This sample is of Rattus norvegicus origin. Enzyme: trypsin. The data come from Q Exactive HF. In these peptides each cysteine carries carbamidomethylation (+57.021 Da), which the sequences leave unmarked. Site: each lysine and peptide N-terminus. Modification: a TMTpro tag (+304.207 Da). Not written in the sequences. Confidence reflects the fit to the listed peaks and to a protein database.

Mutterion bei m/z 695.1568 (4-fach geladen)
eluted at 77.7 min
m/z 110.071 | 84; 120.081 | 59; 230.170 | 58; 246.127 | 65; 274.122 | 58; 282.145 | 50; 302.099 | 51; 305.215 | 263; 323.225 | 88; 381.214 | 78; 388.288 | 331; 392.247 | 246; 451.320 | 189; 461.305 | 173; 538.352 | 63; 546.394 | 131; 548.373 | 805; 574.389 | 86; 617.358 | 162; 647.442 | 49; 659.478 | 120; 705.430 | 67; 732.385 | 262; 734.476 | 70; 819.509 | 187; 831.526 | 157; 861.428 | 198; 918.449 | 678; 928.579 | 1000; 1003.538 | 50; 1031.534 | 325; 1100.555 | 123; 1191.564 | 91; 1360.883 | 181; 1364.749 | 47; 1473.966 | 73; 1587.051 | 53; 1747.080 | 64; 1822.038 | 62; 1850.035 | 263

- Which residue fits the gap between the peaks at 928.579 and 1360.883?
  The step is 432.304; lysine (K) with a TMTpro tag has residue mass 432.302 and matches it.

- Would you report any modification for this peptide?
  No, nothing to report.

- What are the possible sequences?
  SPQDEGLCLLKPPSVPK 0.99

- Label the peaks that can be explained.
  451.320 (y1); 548.373 (y2); 647.442 (y3); 734.476 (y4); 831.526 (y5); 928.579 (y6); 1360.883 (y7); 1473.966 (y8); 1587.051 (y9); 1747.080 (y10); 392.247 (b1); 617.358 (b3); 732.385 (b4); 861.428 (b5); 918.449 (b6); 1031.534 (b7); 1191.564 (b8); 1850.035 (b11); 461.305 (a2); 1003.538 (a7); 1822.038 (a11); 246.127 (internal-LC-28); 274.122 (internal-LC); 282.145 (internal-PPS); 302.099 (internal-DEG); 381.214 (internal-PPSV); 546.394 (internal-LK); 659.478 (internal-LLK); 819.509 (internal-CLLK); 305.215 (whole tag)

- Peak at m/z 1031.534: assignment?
  Peak at m/z 1031.534, assigned b7: the first 7 residues (SPQDEGL), charge 1+.

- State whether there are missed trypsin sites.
  Count: 0.

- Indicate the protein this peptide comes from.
  F-actin monooxygenase (Mical3, A0A8I6A4K7), residues 1575 to 1591.

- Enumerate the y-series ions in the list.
  y1, y2, y3, y4, y5, y6, y7, y8, y9 and y10.